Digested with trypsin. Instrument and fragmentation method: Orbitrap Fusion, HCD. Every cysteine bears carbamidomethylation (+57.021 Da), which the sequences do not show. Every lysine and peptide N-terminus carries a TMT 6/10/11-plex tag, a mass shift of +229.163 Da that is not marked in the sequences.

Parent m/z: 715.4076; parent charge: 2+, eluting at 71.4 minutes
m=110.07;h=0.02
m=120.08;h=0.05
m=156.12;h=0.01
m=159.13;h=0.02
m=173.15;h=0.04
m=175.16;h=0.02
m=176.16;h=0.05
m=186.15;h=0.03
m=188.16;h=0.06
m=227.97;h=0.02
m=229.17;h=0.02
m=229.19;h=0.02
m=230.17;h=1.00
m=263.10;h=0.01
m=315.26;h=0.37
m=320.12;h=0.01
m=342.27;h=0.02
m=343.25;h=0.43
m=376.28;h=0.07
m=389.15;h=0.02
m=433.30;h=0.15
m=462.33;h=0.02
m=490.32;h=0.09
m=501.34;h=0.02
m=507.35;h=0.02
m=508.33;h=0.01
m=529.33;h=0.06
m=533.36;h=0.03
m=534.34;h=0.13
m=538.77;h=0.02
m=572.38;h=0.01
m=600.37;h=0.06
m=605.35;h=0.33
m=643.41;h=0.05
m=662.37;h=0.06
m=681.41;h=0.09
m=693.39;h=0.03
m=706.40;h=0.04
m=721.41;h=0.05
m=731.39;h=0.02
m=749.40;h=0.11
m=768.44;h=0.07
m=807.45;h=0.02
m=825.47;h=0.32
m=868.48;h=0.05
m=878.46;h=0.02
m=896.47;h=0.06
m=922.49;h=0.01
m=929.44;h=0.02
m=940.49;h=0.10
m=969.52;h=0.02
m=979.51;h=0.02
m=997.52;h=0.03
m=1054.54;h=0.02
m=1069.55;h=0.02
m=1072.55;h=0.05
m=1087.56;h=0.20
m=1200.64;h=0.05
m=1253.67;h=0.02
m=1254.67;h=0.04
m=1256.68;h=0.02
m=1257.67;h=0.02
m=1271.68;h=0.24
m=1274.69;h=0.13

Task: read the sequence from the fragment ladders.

At charge 2+, a precursor m/z of 715.4076 gives a neutral mass of 1428.801 Da.

y series | from C-terminus | start H2O + H+ (19.018):
y1 376.28: +357.26 = K(+229.16)
y2 433.30: +57.02 = G
y3 534.34: +101.04 = T
y4 681.41: +147.07 = F
y5 768.44: +87.03 = S
y6 825.47: +57.03 = G
y7 940.49: +115.02 = D
y8 1087.56: +147.07 = F
From the final y ion to the full peptide (MH+): 342.25 = L/I with the terminal +229.16

b series read N-terminus first; origin at a proton (1.007):
b1 343.25: +342.24 = L/I with the terminal +229.16
b2 490.32: +147.07 = F
b3 605.35: +115.03 = D
b4 662.37: +57.02 = G
b5 749.40: +87.03 = S
b6 896.47: +147.07 = F
b7 997.52: +101.05 = T
b8 1054.54: +57.02 = G
Subtracting water and the last b ion from MH+: 357.26 = K(+229.16)

The match is IFDGSFTGK (calculated mass 1428.802 Da). Note that the steps do not separate L from I.

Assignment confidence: very strong
Labelled peaks: immonium F (120.08), whole tag (230.17), internal FD (263.10), a1 (315.26), internal FDG (320.12), b1 (343.25), y1 (376.28), y2 (433.30), a2 (462.33), b2 (490.32), y3 (534.34), b3 (605.35), b4 (662.37), y4 (681.41), precursor-H2O^2+ (706.40), a5 (721.41), b5-H2O (731.39), b5 (749.40), y5 (768.44), y6-H2O (807.45), y6 (825.47), a6 (868.48), b6-H2O (878.46), b6 (896.47), y7-H2O (922.49), y7 (940.49), a7 (969.52), b7-H2O (979.51), b7 (997.52), b8 (1054.54), y8-H2O (1069.55), y8 (1087.56)